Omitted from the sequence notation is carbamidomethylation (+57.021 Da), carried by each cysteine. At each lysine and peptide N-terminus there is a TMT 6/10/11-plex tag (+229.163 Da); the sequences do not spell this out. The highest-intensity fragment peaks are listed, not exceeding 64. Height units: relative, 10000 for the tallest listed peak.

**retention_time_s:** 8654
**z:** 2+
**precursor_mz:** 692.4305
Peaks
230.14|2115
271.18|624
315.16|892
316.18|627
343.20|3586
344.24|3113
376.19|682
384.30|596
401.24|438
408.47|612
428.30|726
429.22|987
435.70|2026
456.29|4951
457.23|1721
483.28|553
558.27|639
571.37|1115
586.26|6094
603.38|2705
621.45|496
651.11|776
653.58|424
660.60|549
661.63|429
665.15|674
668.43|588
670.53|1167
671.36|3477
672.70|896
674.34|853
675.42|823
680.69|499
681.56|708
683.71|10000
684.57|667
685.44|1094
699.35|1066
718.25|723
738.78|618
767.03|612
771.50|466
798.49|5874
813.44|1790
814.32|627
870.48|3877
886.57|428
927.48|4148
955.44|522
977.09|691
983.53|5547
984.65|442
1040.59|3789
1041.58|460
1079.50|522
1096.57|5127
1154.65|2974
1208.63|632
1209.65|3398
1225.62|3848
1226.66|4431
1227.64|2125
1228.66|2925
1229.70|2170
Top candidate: NLELNGLILR
Estimated confidence: high, 99%
Next best: none
Modified residues: only the fixed ones; Elemental formula: C59[13C]4H111N16[15N]O17; Share of listed intensity explained: 57%; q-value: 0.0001; Taxon: Homo sapiens; Precursor neutral mass: 1382.846 Da
Fragment annotation: {"271.18": "y(2)-NH3", "343.20": "y(6)++", "384.30": "y(3)-NH3", "401.24": "y(3)", "429.22": "a(2)", "457.23": "b(2)", "558.27": "a(3)", "571.37": "y(5)", "586.26": "b(3)", "668.43": "y(6)-NH3", "671.36": "a(4)", "683.71": "precursor-H2O++", "685.44": "y(6)", "699.35": "b(4)", "798.49": "y(7)", "813.44": "b(5)", "814.32": "b(5) 13C", "870.48": "b(6)", "927.48": "y(8)", "955.44": "a(7)", "983.53": "b(7)", "984.65": "b(7) 13C", "1040.59": "y(9)", "1041.58": "y(9) 13C", "1079.50": "b(8)-NH3", "1096.57": "b(8)", "1209.65": "b(9)"}

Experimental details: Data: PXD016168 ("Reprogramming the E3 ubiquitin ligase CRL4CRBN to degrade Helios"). The sample under study is from Homo sapiens. Sample details: run type: fraction series; strain: Jurkat; material: cells; health: T-cell acute lymphoblastic leukemia cell line; time: 4 hours; tmt channels: vehicle (DMSO) x3, ALV1 1 µM, ALV2 1 µM; fraction: 6. The digestion used trypsin. Note that the data were acquired on Orbitrap Fusion Lumos with CID fragmentation. Fragment m/z values are accurate only to about 0.5.